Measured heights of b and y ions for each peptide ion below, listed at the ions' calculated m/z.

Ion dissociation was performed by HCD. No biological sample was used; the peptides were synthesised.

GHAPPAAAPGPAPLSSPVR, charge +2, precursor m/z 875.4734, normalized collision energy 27
(195.09 10%) (b2)
(266.12 18%) (b3)
(363.18 2%) (b4)
(531.27 2%) (b6)
(602.30 5%) (b7)
(673.34 10%) (b8)
(694.39 2%) (y15²⁺)
(742.91 100%) (y16²⁺)
(755.44 2%) (y7)
(778.43 9%) (y17²⁺)
(923.53 1%) (y9)
(980.55 2%) (y10)
(1077.61 26%) (y11)
(1148.64 8%) (y12)
(1219.68 3%) (y13)
(1290.72 1%) (y14)
(1387.77 7%) (y15)
(1484.82 16%) (y16)
(1555.86 3%) (y17)

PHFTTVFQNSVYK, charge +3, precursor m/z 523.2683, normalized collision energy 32
(147.11 30%) (y1)
(235.12 82%) (b2)
(310.18 66%) (y2)
(369.69 3%) (y6²⁺)
(382.19 23%) (b3)
(409.24 16%) (y3)
(443.23 29%) (y7²⁺)
(479.74 2%) (b8²⁺)
(483.24 18%) (b4)
(496.28 27%) (y4)
(536.76 3%) (b9²⁺)
(580.28 3%) (b10²⁺)
(584.28 65%) (b5)
(610.32 100%) (y5)
(667.34 3%) (y11²⁺)
(683.35 68%) (b6)
(711.35 2%) (b12²⁺)
(738.38 80%) (y6)
(830.42 12%) (b7)
(885.45 86%) (y7)
(958.48 10%) (b8)
(984.51 3%) (y8)

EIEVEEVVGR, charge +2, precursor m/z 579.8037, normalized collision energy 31
(175.12 7%) (y1)
(232.14 21%) (y2)
(243.13 19%) (b2)
(331.21 24%) (y3)
(372.18 13%) (b3)
(430.28 24%) (y4)
(471.24 2%) (b4)
(559.32 42%) (y5)
(688.36 100%) (y6)
(729.33 1%) (b6)
(787.43 57%) (y7)
(916.47 75%) (y8)

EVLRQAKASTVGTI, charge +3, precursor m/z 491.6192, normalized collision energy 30
(132.10 100%) (y1)
(229.12 33%) (b2)
(233.15 32%) (y2)
(290.17 6%) (y3)
(413.25 7%) (b7²⁺)
(448.77 9%) (b8²⁺)
(490.29 5%) (y5)
(498.30 15%) (b4)
(542.81 18%) (b10²⁺)
(592.34 19%) (b11²⁺)
(620.85 14%) (b12²⁺)
(622.87 9%) (y12²⁺)
(626.36 8%) (b5)
(671.38 14%) (b13²⁺)
(697.40 38%) (b6)
(825.49 11%) (b7)
(896.53 5%) (b8)
(983.56 7%) (b9)

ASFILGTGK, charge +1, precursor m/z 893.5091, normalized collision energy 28
(147.11 3%) (y1)
(204.13 10%) (y2)
(305.18 31%) (y3)
(306.14 40%) (b3)
(362.20 100%) (y4)
(419.23 61%) (b4)
(475.29 88%) (y5)
(532.31 16%) (b5)
(588.37 25%) (y6)
(589.33 11%) (b6)
(690.38 9%) (b7)
(735.44 14%) (y7)
(747.40 5%) (b8)
(822.47 5%) (y8)

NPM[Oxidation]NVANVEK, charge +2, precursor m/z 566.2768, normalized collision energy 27
(147.11 8%) (y1)
(212.10 4%) (b2)
(276.16 7%) (y2)
(359.14 3%) (b3)
(375.22 3%) (y3)
(460.73 8%) (y8²⁺)
(473.18 2%) (b4)
(489.27 5%) (y4)
(509.26 100%) (y9²⁺)
(560.30 20%) (y5)
(572.25 4%) (b5)
(643.29 2%) (b6)
(659.37 6%) (y6)
(757.33 2%) (b7)
(773.42 18%) (y7)
(920.45 8%) (y8)
(985.44 2%) (b9)

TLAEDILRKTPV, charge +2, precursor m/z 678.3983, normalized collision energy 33
(215.14 100%) (y2)
(286.18 10%) (b3)
(316.19 5%) (y3)
(415.22 2%) (b4)
(444.28 1%) (y4)
(471.29 1%) (y8²⁺)
(520.81 2%) (b9²⁺)
(530.25 4%) (b5)
(535.81 5%) (y9²⁺)
(571.33 29%) (y10²⁺)
(600.38 6%) (y5)
(619.86 2%) (b11²⁺)
(627.87 3%) (y11²⁺)
(643.33 1%) (b6)
(713.47 10%) (y6)
(826.55 11%) (y7)
(912.51 4%) (b8)
(941.58 22%) (y8)
(1040.61 18%) (b9)
(1070.62 26%) (y9)
(1141.66 79%) (y10)

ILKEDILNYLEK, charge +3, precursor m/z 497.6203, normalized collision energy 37
(147.11 52%) (y1)
(227.18 20%) (b2)
(276.16 77%) (y2)
(276.66 2%) (y4²⁺)
(300.17 14%) (b5²⁺)
(355.27 7%) (b3)
(356.72 1%) (b6²⁺)
(389.24 78%) (y3)
(484.31 15%) (b4)
(504.27 6%) (y8²⁺)
(552.30 58%) (y4)
(599.34 100%) (b5)
(632.84 13%) (y10²⁺)
(666.35 90%) (y5)
(689.38 1%) (y11²⁺)
(712.42 50%) (b6)
(779.43 33%) (y6)
(825.51 5%) (b7)
(892.51 6%) (y7)
(939.55 3%) (b8)
(1007.54 9%) (y8)
(1102.61 1%) (b9)
(1136.58 14%) (y9)

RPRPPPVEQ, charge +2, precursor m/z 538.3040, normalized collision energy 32
(147.08 62%) (y1)
(254.16 27%) (b2)
(276.12 13%) (y2)
(302.69 4%) (b5²⁺)
(351.21 24%) (b6²⁺)
(400.75 14%) (b7²⁺)
(410.26 37%) (b3)
(465.27 100%) (b8²⁺)
(472.24 11%) (y4)
(569.29 22%) (y5)
(666.35 63%) (y6)
(800.49 5%) (b7)
(822.45 18%) (y7)
(919.50 51%) (y8)

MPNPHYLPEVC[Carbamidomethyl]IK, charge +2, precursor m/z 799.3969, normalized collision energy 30
(147.11 25%) (y1)
(229.10 17%) (b2)
(260.20 25%) (y2)
(343.14 38%) (b3)
(420.23 33%) (y3)
(511.27 12%) (y8²⁺)
(519.30 25%) (y4)
(540.25 17%) (b9²⁺)
(577.26 17%) (b5)
(579.80 50%) (y9²⁺)
(589.79 8%) (b10²⁺)
(628.33 100%) (y10²⁺)
(669.80 17%) (b11²⁺)
(685.35 12%) (y11²⁺)
(733.88 46%) (y12²⁺)
(740.32 25%) (b6)
(745.39 96%) (y6)
(853.40 46%) (b7)
(858.48 50%) (y7)
(1021.54 54%) (y8)
(1079.50 21%) (b9)
(1158.60 21%) (y9)
(1178.57 21%) (b10)
(1255.65 54%) (y10)
(1338.60 17%) (b11)
(1369.69 12%) (y11)
(1451.68 8%) (b12)